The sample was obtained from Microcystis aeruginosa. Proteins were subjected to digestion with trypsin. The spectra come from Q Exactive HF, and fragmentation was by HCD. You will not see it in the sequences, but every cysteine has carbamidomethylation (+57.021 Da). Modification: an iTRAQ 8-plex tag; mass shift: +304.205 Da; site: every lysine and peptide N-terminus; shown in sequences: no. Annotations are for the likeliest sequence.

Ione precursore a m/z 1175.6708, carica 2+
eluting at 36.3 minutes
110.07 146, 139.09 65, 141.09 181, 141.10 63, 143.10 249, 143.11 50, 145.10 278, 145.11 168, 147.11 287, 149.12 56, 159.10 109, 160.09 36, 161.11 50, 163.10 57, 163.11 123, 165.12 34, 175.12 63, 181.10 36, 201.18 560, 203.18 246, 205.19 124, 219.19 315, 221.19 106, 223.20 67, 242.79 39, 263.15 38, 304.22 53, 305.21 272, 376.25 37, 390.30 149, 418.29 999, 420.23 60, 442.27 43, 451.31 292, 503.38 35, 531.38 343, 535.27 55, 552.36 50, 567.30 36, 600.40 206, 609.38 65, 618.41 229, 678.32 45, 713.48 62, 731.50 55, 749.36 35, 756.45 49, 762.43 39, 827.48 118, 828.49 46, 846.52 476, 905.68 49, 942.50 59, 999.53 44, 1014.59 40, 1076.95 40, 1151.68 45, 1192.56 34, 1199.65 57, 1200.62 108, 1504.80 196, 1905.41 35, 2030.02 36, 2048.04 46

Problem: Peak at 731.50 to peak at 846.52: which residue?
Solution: The observed gap, 115.02, agrees with the residue mass of aspartate (D), 115.03.

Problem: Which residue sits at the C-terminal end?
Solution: Residue: lysine (K).

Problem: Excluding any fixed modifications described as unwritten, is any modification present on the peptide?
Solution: No, nothing to report.

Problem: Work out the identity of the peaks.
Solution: 451.31 = y1 +K, 552.36 = y2 +T, 609.38 = y3 +G, 756.45 = y4 +F, 827.48 = y5 +A, 942.50 = y6 +D, 999.53 = y7 +G, 1199.65 = y9 +SL, 1504.80 = y12 +PAH, 418.29 = b1 +I, 531.38 = b2 +I, 618.41 = b3 +S, 731.50 = b4 +I, 846.52 = b5 +D, 1014.59 = b7 +PA, 1151.68 = b8 +H, 762.43 = b12²⁺, 600.40 = b3-H2O, 713.48 = b4-H2O, 828.49 = b5-H2O, 390.30 = a1, 503.38 = a2, 110.07 = immonium H, 305.21 = whole tag

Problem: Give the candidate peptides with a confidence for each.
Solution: IISIDPAHSLGDAFGTK - very strong